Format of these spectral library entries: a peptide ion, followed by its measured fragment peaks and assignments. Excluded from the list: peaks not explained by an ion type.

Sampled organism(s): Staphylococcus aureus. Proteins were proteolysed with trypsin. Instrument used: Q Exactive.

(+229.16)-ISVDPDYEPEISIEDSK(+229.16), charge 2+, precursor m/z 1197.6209
644.381   100 b4
463.308   39 y2
230.170   37 intact tag
1246.673   30 y9
1750.860   24 y13
343.254   19 b1
856.461   19 b6
430.286   18 b2
907.494   16 y6
1148.568   15 b8
315.259   12 a1
578.335   10 y3
529.355   9 b3
1538.779   9 y11
707.377   9 y4
376.276   7 y1
1020.579   7 y7
501.360   5 a3
1019.525   5 b7
820.461   5 y5
1375.718   4 y10
505.193   4 PDYE internal
1120.572   3 a8
1374.664   3 b10
1865.884   3 y14
511.344   3 b3-H2O
227.102   3 EP internal
2051.989   3 y16
1732.850   2 y13-H2O
1931.931   2 b15
1487.748   2 b11
1228.660   2 y9-H2O
402.292   2 a2
991.532   2 a7
412.276   2 b2-H2O
340.187   2 PEI internal
1357.709   2 y10-H2O
213.087   2 DP internal
1653.810   1 y12
626.371   1 b4-H2O
376.150   1 PDY internal
689.366   1 y4-H2O
328.114   1 DPD internal
731.286   1 PDYEPE internal
741.433   1 b5
Reliability: confident, 99%